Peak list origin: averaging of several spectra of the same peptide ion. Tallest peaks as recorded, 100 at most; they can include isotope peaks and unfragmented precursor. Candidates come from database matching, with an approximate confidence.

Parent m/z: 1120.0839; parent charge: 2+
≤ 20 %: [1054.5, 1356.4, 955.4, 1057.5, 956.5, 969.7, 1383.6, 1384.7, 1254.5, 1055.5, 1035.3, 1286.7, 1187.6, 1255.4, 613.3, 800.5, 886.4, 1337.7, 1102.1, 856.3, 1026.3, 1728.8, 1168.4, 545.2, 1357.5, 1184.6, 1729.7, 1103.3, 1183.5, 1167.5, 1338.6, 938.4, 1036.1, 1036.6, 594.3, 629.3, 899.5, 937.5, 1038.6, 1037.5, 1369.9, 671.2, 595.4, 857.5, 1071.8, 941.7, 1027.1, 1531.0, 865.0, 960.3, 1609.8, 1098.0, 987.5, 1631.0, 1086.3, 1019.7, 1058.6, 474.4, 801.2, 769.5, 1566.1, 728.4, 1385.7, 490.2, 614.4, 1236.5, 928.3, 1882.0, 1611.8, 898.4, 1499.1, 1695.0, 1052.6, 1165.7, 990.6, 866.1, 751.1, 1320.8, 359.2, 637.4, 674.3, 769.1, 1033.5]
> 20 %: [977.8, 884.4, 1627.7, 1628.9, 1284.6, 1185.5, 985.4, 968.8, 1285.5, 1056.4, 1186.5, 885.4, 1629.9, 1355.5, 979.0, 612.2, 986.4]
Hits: {"GLDPQTPFVVEATPLEADALR": "99%"}
Molecular formula: C100H159N25O33
Intensity explained: 66%
Protein match: Protein TusC (tusC, P45531)
Protein positions: 87-107
Taxon: Escherichia coli
Stretches of unproven order: G1-L2, P4-Q5, P7-F8, P14-L15, A17-D18, A19-R21
Explained peaks: 359.2: y3; 545.2: y5; 594.3: b6-H2O; 612.2: b6; 613.3: b6 isotope; 674.3: y6; 856.3: b8; 865.0: y16(2+); 884.4: y8; 885.4: y8 isotope; 937.5: b9-H2O; 938.4: b9-NH3; 955.4: b9; 977.8: y18(2+); 985.4: y9; 986.4: y9 isotope; 1035.3: y19(2+); 1054.5: b10; 1055.5: b10 isotope; 1056.4: y10; 1057.5: y10 isotope; 1167.5: y11-H2O; 1168.4: y11-NH3; 1183.5: b11; 1185.5: y11; 1186.5: y11 isotope; 1236.5: b12-H2O; 1254.5: b12; 1255.4: b12 isotope; 1284.6: y12; 1285.5: y12 isotope; 1337.7: b13-H2O; 1355.5: b13; 1356.4: b13 isotope; 1383.6: y13; 1384.7: y13 isotope; 1609.8: y15-H2O; 1627.7: y15; 1728.8: y16; 1729.7: y16 isotope

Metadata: Taxon: Escherichia coli. Fragmentation | CID. Expect fragment mass errors of up to 0.5 m/z.